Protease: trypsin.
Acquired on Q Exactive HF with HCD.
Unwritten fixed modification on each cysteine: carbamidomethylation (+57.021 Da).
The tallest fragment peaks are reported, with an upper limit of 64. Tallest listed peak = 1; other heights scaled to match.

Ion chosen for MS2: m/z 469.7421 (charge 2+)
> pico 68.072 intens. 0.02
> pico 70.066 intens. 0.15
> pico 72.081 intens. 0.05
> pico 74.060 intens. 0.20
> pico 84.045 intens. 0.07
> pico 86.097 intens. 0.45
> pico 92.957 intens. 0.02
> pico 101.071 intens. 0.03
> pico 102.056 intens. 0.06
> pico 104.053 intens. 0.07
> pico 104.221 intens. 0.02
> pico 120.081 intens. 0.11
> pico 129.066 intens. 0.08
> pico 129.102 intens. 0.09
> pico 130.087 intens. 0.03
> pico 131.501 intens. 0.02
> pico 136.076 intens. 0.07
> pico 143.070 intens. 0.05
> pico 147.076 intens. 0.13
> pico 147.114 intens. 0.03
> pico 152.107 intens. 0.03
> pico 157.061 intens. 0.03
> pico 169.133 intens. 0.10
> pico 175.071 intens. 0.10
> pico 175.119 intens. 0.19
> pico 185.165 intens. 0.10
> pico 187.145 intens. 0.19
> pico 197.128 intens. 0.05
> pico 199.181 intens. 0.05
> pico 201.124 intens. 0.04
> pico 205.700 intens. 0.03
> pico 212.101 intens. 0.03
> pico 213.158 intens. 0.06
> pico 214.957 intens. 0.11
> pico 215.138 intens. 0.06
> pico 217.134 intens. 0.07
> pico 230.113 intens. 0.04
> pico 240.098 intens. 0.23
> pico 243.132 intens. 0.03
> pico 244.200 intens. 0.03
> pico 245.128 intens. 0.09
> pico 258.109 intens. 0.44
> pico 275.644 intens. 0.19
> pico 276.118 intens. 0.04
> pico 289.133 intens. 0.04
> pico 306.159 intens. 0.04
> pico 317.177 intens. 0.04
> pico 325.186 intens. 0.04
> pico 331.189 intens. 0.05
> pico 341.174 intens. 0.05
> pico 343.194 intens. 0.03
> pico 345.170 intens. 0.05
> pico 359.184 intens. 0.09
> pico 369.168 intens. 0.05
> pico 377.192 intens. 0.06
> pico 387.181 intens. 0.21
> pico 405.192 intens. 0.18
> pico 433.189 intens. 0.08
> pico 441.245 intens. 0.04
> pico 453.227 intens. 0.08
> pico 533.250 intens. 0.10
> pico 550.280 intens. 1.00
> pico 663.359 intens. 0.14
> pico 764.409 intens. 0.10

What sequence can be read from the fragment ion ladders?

In neutral form, the 2+ precursor at m/z 469.7421 has a mass of 937.470 Da.

The y ladder begins at 19.018 (water plus a proton) and is read from the C-terminus:
y1 175.119: +156.101 = R
y2 306.159: +131.040 = M
y3 453.227: +147.068 = F
y4 550.280: +97.053 = P
y5 663.359: +113.079 = L/I
y6 764.409: +101.050 = T
The last y ion falls 174.07 short of MH+, which corresponds to tentatively S + S

b ladder, read from the N-terminal end, beginning with a proton (1.007):
b2 175.071: +174.064 = tentatively S + S
b3 276.118: +101.047 = T

Result: <174.064>TLPFMR, incomplete where a mass is shown. Leu and Ile weigh the same, so both are written L.

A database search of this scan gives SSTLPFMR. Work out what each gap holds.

The gap of 174.064 is SS, calculated 174.064.
Peptide mass: 937.469 Da (calculated).

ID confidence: firm
Ions assigned: y1 175.12, y2 306.16, y3 453.23, y4 550.28, y4²⁺ 275.64, y5 663.36, y6 764.41, b2 175.07, b3 276.12, y2-NH3 289.13, y4-NH3 533.25, b2-H2O 157.06, b3-H2O 258.11, a2 147.08, int(TL-CO) 187.15, int(TL-H2O) 197.13, int(TL) 215.14, int(PF-CO) 217.13, int(PF) 245.13, imm. P 70.07, imm. T 74.06, imm. L/I 86.10, imm. M 104.05, imm. F 120.08